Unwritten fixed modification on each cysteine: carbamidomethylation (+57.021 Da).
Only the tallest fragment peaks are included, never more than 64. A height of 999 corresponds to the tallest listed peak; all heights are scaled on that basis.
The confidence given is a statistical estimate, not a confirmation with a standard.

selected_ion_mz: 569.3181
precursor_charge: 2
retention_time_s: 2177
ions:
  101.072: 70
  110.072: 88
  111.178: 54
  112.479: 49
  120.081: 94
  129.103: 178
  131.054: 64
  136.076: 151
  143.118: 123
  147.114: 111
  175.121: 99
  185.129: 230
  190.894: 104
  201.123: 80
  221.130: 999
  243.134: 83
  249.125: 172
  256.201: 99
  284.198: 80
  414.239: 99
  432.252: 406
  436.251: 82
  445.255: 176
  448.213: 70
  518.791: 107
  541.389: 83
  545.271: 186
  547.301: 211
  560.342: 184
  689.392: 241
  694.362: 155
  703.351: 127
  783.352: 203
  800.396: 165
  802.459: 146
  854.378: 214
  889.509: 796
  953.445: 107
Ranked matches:
- TFSLEKPSTK (prob. 99%)
Molecular formula: C51H84N12O17
Precursor mass error: +12.2 ppm
Explained intensity: 59%
Observed mass: 1136.622 Da
Peak identities:
immonium F	120.081
y1-H2O	129.103
y1	147.114
internal-SL	201.123
a2	221.130
internal-LE	243.134
b2	249.125
y4-H2O	414.239
y4	432.252
y8-H2O++	436.251
y8++	445.255
y9++	518.791
y5	560.342
y6	689.392
y7	802.459
y8	889.509

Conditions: The proteins were cleaved with trypsin. MS/MS on Orbitrap Fusion Lumos, fragmentation by HCD.